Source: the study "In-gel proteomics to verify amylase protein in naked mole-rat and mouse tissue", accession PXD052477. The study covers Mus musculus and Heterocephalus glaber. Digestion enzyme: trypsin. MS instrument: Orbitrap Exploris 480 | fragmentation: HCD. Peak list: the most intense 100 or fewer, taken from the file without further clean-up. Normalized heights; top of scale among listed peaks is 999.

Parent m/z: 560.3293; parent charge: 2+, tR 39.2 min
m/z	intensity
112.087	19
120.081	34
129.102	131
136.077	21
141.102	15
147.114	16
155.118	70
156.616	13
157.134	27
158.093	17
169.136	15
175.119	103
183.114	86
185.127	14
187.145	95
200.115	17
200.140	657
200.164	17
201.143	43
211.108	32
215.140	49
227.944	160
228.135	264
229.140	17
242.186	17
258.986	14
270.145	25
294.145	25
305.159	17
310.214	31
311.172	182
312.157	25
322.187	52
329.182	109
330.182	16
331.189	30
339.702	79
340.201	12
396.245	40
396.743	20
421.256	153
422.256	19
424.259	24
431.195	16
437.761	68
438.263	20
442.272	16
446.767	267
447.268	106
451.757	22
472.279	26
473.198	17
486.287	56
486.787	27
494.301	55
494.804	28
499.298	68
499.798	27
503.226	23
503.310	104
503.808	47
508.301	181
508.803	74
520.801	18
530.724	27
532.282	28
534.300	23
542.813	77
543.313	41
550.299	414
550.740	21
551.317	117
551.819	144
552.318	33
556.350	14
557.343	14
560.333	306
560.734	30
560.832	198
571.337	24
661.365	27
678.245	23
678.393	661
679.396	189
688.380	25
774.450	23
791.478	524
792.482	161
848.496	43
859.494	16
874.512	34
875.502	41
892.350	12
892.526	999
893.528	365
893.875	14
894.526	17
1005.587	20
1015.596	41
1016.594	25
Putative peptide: NLTLKEVFR (0.99)
Modified residues: none; Elemental formula: C51H86N14O14; Cleavages seen: 8 of 8; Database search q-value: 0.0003; Protein's organism: Mus musculus; Measured neutral mass: 1118.644 Da
Peak labels: imm. R-NH3 at 112.087 | imm. F at 120.081 | y1-NH3 at 158.093 | y1 at 175.119 | internal LT-CO at 187.145 | a2 at 200.140 | a2 isotope at 201.143 | b2-NH3 at 211.108 | internal LT at 215.140 | b2 at 228.135 | b2 isotope at 229.140 | internal LK at 242.186 | y2-NH3 at 305.159 | b3-H2O at 311.172 | b3-NH3 at 312.157 | y2 at 322.187 | b3 at 329.182 | y5-NH3^2 at 331.189 | y5^2 at 339.702 | y5^2 isotope at 340.201 | y6^2 at 396.245 | y6^2 isotope at 396.743 | y3 at 421.256 | y3 isotope at 422.256 | b4-H2O at 424.259 | y7-H2O^2 at 437.761 | y7-H2O^2 isotope at 438.263 | y7^2 at 446.767 | y7^2 isotope at 447.268 | internal TLKE at 472.279 | y8-H2O^2 at 494.301 | y8-H2O^2 isotope at 494.804 | y8^2 at 503.310 | y8^2 isotope at 503.808 | y4 at 550.299 | precursor-NH3^2 at 551.819 | precursor-NH3^2 isotope at 552.318 | precursor^2 at 560.333 | precursor^2 isotope at 560.832 | y5-NH3 at 661.365 | y5 at 678.393 | y5 isotope at 679.396 | y6-NH3 at 774.450 | y6 at 791.478 | y6 isotope at 792.482 | y7-H2O at 874.512 | y7-NH3 at 875.502 | y7 at 892.526 | y7 isotope at 893.528 | y7 2nd isotope at 894.526